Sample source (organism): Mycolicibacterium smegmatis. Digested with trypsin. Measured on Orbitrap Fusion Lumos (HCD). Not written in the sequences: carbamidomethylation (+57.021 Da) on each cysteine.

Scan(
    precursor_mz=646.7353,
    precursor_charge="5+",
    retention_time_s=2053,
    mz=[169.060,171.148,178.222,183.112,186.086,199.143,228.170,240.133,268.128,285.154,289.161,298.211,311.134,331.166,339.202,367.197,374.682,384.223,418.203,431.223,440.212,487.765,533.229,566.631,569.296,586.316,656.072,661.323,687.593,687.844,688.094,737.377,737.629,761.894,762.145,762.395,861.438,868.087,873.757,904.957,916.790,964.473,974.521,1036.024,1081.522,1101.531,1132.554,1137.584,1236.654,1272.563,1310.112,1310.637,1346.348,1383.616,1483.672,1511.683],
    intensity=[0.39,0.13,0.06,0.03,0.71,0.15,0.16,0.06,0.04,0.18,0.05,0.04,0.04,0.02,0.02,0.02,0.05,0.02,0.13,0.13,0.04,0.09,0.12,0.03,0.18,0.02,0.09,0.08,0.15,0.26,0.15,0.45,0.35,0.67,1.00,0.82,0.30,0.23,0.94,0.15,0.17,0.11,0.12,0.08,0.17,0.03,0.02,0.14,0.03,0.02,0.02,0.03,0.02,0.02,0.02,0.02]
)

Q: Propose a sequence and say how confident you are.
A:
  GQVVVKPGTTTPHTEFEGQVYILSKDEGGR	high, 99%

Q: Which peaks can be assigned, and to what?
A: b2-NH3+ = 169.060, int(VV-CO) = 171.148, b2+ = 186.086, int(VV) = 199.143, int(VK) = 228.170, b3-NH3+ = 268.128, b3+ = 285.154, y3+ = 289.161, int(VVV) = 298.211, y6++ = 331.166, b4-NH3+ = 367.197, y7++ = 374.682, b4+ = 384.223, y4+ = 418.203, y8++ = 431.223, y9++ = 487.765, y5+ = 533.229, y10++ = 569.296, y6+ = 661.323, y8+ = 861.438, y24+++ = 873.757, b17++ = 904.957, y17++ = 964.473, y9+ = 974.521, y19++ = 1081.522, y10+ = 1137.584, y11+ = 1236.654

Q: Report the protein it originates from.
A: Elongation factor Tu (tuf, A0QS98), residues 292 to 321.

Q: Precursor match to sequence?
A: The error is -0.4 ppm relative to the theoretical m/z of 646.7356.

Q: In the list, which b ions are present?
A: b2, b3, b4 and b17.

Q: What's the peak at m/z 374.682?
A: The peak at m/z 374.682 is y7++: the last 7 residues (SKDEGGR), charge 2+.